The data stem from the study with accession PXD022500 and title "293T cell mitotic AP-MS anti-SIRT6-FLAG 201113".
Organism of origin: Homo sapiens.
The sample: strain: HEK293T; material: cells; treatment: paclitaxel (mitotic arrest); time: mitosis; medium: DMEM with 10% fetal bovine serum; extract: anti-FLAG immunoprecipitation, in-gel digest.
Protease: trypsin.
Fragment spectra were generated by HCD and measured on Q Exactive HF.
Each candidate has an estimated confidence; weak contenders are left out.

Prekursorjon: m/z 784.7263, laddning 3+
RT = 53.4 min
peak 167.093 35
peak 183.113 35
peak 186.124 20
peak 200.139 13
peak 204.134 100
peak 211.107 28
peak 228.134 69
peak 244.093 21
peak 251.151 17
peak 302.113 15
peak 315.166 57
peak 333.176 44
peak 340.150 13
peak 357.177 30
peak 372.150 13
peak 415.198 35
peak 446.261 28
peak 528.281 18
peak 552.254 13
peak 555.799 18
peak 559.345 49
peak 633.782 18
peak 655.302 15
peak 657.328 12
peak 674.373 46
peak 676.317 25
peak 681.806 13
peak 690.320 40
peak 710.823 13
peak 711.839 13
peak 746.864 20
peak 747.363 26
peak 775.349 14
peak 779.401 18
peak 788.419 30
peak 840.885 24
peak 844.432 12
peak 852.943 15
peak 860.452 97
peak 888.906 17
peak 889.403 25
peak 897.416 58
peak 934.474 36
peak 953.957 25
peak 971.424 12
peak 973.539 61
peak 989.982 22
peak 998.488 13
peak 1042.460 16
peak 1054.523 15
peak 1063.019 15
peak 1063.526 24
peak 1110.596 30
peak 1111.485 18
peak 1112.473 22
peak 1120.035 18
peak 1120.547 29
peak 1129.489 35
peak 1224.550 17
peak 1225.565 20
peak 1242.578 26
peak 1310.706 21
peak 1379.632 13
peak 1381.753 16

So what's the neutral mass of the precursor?
Multiplying (m/z − 1.00728) by 3 gives a neutral mass of 2351.157 Da.

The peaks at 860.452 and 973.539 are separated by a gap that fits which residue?
Delta = 113.087; match: leucine or isoleucine (L/I) (residue mass 113.084).

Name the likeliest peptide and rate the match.
LNEQYEH[Carbamidomethyl]ASIHLWDLLEGK
Estimated confidence: 85%
Alternatives: none in contention

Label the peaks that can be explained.
167.093: y3^2; 186.124: y2-18; 200.139: a2; 204.134: y2; 211.107: b2-17; 228.134: b2; 244.093: int(NE); 251.151: int(IH); 302.113: int(WD); 315.166: y3-18; 333.176: y3; 340.150: b3-17; 357.177: b3; 372.150: int(NEQ); 415.198: int(LWD); 446.261: y4; 528.281: int(LWDL); 552.254: int(HLWD); 555.799: y9^2; 559.345: y5; 674.373: y6; 681.806: b11-17^2; 690.320: b11^2; 746.864: b12^2; 747.363: b12^2 13C; 788.419: y13^2; 844.432: y14-17^2; 852.943: y14^2; 860.452: y7; 888.906: b14-17^2; 889.403: b14-17^2 13C; 897.416: b14^2; 934.474: y15^2; 953.957: b15^2; 971.424: b7; 973.539: y8; 989.982: y16-17^2; 1042.460: b8; 1063.019: y17^2; 1063.526: y17^2 13C; 1110.596: y9; 1111.485: b9-18; 1112.473: b9-17; 1120.035: y18^2; 1129.489: b9; 1242.578: b10; 1310.706: y11; 1379.632: b11; 1381.753: y12

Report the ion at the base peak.
Peak m/z 204.134 -> y2: the last 2 residues (GK), charge 1+.

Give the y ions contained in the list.
y2, y3, y4, y5, y6, y7, y8, y9, y11, y12, y13, y14, y15, y17 and y18.

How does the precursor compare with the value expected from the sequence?
Compared with the calculated m/z (784.7255), the error amounts to +1.0 ppm.

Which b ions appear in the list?
b2, b3, b7, b8, b9, b10, b11, b12, b14 and b15.